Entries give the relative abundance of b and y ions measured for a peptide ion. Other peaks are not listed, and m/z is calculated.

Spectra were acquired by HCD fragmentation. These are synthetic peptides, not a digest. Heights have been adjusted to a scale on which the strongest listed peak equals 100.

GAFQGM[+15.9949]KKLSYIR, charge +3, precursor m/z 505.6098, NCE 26
129.066   20 b2 | 175.119   6 y1 | 276.134   31 b3 | 288.203   2 y2 | 326.195   3 y5++ | 390.242   5 y6++ | 404.193   3 b4 | 432.723   6 b8++ | 454.290   5 y7++ | 489.266   16 b9++ |
527.807   5 y8++ | 538.298   36 y4 | 556.318   100 y9++ | 620.348   67 y10++ | 651.382   25 y5 | 693.882   98 y11++ | 736.345   2 b7 | 779.477   6 y6 | 864.440   2 b8

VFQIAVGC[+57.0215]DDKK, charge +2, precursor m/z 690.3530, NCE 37
147.113   14 y1 | 247.144   46 b2 | 275.208   42 y2 | 375.203   74 b3 | 390.235   24 y3 | 411.195   2 y7++ | 446.713   1 y8++ | 488.287   5 b4 | 503.255   2 y9++ | 505.262   15 y4 |
640.819   2 y11++ | 658.392   1 b6 | 665.292   15 y5 | 722.314   90 y6 | 821.382   52 y7 | 892.419   100 y8 | 1005.503   54 y9 | 1133.562   9 y10 | 1280.630   3 y11

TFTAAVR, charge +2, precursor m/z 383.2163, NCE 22
175.119   2 y1 | 249.123   25 b2 | 259.158   2 y5++ | 274.187   1 y2 | 332.692   3 y6++ | 345.224   8 y3 | 350.171   3 b3 | 416.262   18 y4 | 517.309   100 y5 | 664.378   5 y6

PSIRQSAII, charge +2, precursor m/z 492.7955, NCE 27
132.102   21 y1 | 245.186   14 y2 | 291.672   2 b5++ | 335.188   8 b6++ | 370.706   71 b7++ | 427.248   23 b8++ | 454.277   2 b4 | 582.336   2 b5 | 669.368   5 b6 | 687.415   3 y6 |
740.405   100 b7 | 800.499   5 y7 | 853.489   45 b8 | 887.531   10 y8

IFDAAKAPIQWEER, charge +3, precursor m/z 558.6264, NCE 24
261.160   14 b2 | 304.162   2 y2 | 376.187   5 b3 | 407.727   2 b8++ | 433.204   2 y3 | 514.762   1 y8++ | 578.809   4 y9++ | 614.328   8 y10++ | 619.283   9 y4 | 649.846   15 y11++ |
707.360   100 y12++ | 717.393   2 b7 | 747.342   5 y5 | 780.894   39 y13++ | 927.530   2 b9 | 957.479   15 y7 | 1028.516   9 y8